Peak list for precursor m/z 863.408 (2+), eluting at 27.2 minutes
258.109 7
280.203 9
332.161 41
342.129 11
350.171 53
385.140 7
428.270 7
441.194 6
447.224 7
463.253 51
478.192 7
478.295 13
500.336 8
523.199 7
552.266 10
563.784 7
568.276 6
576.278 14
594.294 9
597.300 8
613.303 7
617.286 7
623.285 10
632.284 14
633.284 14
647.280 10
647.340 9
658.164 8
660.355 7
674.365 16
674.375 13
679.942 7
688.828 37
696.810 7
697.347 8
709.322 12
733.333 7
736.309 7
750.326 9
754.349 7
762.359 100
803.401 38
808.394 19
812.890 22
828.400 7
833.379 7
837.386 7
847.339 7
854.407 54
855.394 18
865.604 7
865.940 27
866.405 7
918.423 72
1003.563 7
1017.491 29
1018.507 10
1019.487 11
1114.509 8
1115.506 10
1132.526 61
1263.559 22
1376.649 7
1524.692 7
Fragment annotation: {"674.365": "y5", "803.401": "y6 +E", "918.423": "y7 +D", "1017.491": "y8 +V", "1132.526": "y9 +D", "1263.559": "y10 +M", "632.284": "y10^2", "1376.649": "y11 +L", "688.828": "y11^2", "762.359": "y12^2 +F", "812.890": "y13^2 +T", "350.171": "b3 +TTF", "463.253": "b4 +L", "594.294": "b5 +M", "709.322": "b6 +D", "808.394": "b7 +V", "1114.509": "y9-H2O", "1115.506": "y9-NH3", "623.285": "y10-H2O^2", "332.161": "b3-H2O", "576.278": "b5-H2O", "854.407": "prec-H2O^2", "258.109": "int(EQ)"}
Match: TTFLMDVDEQNEKR - 0.99
PTMs: none | Molecular formula: C72H116N20O27S | Calculated mass: 1724.8039 Da | Observed mass: 1724.801 Da | Order taken from the database: Q10-R14

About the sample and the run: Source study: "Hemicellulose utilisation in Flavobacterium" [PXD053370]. Source organism: Flavobacterium sp. F52. Sample details: strain: DSM2064 (UW101); material: whole cells; medium: minimal A medium with glucose. Digestion enzyme: trypsin. The instrument used was Orbitrap Fusion.